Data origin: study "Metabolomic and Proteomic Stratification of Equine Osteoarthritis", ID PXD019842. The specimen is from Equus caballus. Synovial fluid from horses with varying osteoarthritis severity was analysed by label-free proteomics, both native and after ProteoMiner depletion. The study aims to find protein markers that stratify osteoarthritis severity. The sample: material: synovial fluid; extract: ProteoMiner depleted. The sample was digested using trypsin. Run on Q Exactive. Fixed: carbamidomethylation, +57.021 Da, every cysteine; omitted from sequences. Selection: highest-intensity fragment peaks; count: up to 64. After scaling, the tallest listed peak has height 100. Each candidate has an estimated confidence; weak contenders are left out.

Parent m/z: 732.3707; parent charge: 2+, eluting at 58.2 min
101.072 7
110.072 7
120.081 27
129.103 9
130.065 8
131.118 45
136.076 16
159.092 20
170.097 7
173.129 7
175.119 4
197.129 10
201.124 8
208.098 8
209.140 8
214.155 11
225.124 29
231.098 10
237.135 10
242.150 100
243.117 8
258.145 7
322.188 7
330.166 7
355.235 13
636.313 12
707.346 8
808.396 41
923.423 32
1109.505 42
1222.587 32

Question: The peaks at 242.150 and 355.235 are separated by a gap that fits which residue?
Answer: The interval measures 113.085 and matches leucine or isoleucine (L/I), residue mass 113.084.

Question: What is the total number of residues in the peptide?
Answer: Its length is 12 residues.

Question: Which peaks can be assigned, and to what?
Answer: y2 at 322.188, y5 at 636.313, y6 at 707.346, y7 at 808.396, y8 at 923.423, y9 at 1109.505, y10 at 1222.587, b2 at 242.150, b3 at 355.235, b2-NH3 at 225.124, a2 at 214.155, immonium Q at 101.072, immonium F at 120.081, immonium W at 159.092

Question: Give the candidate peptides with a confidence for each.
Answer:
  LQIWDTAGQERF (95%)

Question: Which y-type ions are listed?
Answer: y2, y5, y6, y7, y8, y9 and y10.

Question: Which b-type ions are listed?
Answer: b2 and b3.

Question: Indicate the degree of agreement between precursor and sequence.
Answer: The calculated m/z equals 732.3675; accordingly, the error equals +4.3 ppm.

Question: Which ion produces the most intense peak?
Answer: m/z: 242.150 | Ion: b2 | Description: the first 2 residues (LQ), charge 1+